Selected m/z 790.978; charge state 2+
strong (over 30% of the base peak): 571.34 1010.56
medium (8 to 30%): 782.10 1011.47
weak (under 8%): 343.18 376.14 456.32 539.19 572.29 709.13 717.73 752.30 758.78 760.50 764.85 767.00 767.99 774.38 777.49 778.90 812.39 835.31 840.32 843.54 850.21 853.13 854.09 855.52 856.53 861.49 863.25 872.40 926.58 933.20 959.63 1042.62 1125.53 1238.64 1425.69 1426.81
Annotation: 376.14 is y1+ +K[+229.1629] | 539.19 is y2+ +Y | 856.53 is y5+ +FGI | 1010.56 is y7+ +PG | 1125.53 is y8+ +D | 1238.64 is y9+ +I | 343.18 is b1+ +[+229.1629]-L | 456.32 is b2+ +I | 571.34 is b3+ +D | 872.40 is b6+ +PGF | 1042.62 is b8+ +GI | 782.10 is prec-H2O++ | 572.29 is b3+ M+1 | 1011.47 is y7+ M+1
Rank 1: [+229.1629]-LIDPGFGIYK[+229.1629]
Confidence: 0.99
Could also be: n/a
Elemental formula: C71[13C]8H123N13[15N]2O18
Intensity explained: 69%
Cleavages seen: 7 of 9
Protein: E3 ubiquitin-protein ligase UHRF2 (UHRF2, Q96PU4)
Residues: 119-128
Observed mass: 1579.941 Da
Order taken from the database: P4-G5, G7-I8

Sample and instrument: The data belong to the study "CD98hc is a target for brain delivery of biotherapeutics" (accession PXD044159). Sample: Homo sapiens. Peptides were produced with trypsin as the protease. The instrument was Orbitrap Fusion, and the fragmentation method was CID. Fragment m/z values are accurate only to about 0.5.